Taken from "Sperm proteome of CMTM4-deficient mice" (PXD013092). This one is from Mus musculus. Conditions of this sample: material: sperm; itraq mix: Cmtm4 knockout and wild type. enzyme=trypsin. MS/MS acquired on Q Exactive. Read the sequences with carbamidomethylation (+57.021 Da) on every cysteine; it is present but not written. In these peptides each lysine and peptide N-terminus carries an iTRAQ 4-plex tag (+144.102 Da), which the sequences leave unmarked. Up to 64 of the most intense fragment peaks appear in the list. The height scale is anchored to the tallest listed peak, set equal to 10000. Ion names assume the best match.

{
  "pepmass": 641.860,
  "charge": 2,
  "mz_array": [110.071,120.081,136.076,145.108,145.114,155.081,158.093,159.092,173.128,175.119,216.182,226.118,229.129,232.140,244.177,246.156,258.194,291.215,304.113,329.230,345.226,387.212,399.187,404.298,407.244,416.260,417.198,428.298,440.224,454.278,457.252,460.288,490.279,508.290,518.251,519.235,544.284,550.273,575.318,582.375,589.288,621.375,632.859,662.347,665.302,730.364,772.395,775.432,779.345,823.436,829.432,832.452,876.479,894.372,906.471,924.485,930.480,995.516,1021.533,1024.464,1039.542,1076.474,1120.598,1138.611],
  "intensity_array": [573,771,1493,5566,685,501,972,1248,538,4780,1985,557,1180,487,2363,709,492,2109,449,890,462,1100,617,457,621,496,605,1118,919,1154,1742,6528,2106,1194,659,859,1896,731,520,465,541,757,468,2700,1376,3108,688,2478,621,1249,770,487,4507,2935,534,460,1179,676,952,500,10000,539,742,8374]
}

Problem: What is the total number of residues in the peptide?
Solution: 10 residues in total.

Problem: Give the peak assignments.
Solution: y9 1039.542, y4 460.288, tag ion 145.108, y1 175.119, y8 876.479, y6 662.347, y7 775.432, b1 244.177, b3-18 490.279, a1 216.182, imm(Y) 136.076, b6 823.436, b3 508.290, y2-17 229.129, y1-17 158.093, y9-18 1021.533, b4 621.375, y2 246.156, b2 407.244, internal TLSD 417.198, b7-18 906.471, y5 575.318, p-18(2+) 632.859, b7 924.485, internal SDT 304.113

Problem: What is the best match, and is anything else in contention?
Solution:
1. VYTLSDTIAR (prob. 0.99)